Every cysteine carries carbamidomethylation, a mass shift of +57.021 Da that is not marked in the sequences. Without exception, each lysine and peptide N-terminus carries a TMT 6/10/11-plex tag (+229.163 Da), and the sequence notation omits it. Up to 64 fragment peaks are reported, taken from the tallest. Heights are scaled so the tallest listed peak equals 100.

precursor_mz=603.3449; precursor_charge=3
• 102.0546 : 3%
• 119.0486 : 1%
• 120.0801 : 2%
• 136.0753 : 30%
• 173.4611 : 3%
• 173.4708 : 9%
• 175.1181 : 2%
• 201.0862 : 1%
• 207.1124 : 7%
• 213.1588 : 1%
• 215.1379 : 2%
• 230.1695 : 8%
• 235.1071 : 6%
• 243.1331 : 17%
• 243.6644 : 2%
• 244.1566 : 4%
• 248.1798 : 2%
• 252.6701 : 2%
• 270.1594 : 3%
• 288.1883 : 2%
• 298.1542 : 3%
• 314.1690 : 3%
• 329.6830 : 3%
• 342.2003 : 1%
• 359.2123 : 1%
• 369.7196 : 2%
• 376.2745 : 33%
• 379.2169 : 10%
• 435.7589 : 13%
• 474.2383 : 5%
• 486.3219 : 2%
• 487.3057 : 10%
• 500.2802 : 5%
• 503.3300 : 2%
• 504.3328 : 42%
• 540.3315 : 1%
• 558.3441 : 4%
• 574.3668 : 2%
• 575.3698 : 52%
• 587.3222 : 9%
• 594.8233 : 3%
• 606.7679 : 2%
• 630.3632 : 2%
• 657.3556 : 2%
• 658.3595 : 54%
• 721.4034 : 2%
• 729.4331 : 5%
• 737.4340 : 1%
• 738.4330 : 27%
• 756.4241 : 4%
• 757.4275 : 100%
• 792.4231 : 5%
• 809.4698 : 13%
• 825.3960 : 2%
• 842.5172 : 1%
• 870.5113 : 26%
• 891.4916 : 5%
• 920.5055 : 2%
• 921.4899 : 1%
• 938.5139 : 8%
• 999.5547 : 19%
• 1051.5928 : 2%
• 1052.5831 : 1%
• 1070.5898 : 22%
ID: EDLAVLEAYAQK (0.99)
Formula: C76[13C]8H136N16[15N]2O25 | Error: -0.2 ppm | Order not shown by the fragments: none
Ion assignments: imm. E at 102.0546, imm. Y at 136.0753, EA internal at 201.0862, AY-CO internal at 207.1124, VL internal at 213.1588, LE-CO internal at 215.1379, whole tag at 230.1695, AY internal at 235.1071, LE internal at 243.1331, y(2)-NH3^2 at 244.1566, y(2)^2 at 252.6701, y(3)^2 at 288.1883, LEA internal at 314.1690, VLE internal at 342.2003, b(1) at 359.2123, y(4)^2 at 369.7196, y(1) at 376.2745, b(2) at 474.2383, y(2)-H2O at 486.3219, y(2)-NH3 at 487.3057, y(2) at 504.3328, y(3)-NH3 at 558.3441, y(3) at 575.3698, b(3) at 587.3222, a(4) at 630.3632, b(4) at 658.3595, y(4)-NH3 at 721.4034, a(5) at 729.4331, y(4) at 738.4330, b(5) at 757.4275, y(5) at 809.4698, a(6) at 842.5172, b(6) at 870.5113, y(6)-H2O at 920.5055, y(6)-NH3 at 921.4899, y(6) at 938.5139, b(7) at 999.5547, y(7) at 1051.5928, b(8)-H2O at 1052.5831, b(8) at 1070.5898

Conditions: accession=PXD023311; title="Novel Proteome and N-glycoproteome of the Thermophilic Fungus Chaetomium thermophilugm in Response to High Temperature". The sample was obtained from Thermochaetoides thermophila. Sample conditions: strain: CGMCC 3.17990; material: mycelium; medium: CCM medium; time: 3 days growth; temperature: 30, 50 and 55 °C mixed in one TMT set; fraction: 13. The enzyme used for digestion was trypsin. Run on Q Exactive Plus, fragmented with HCD.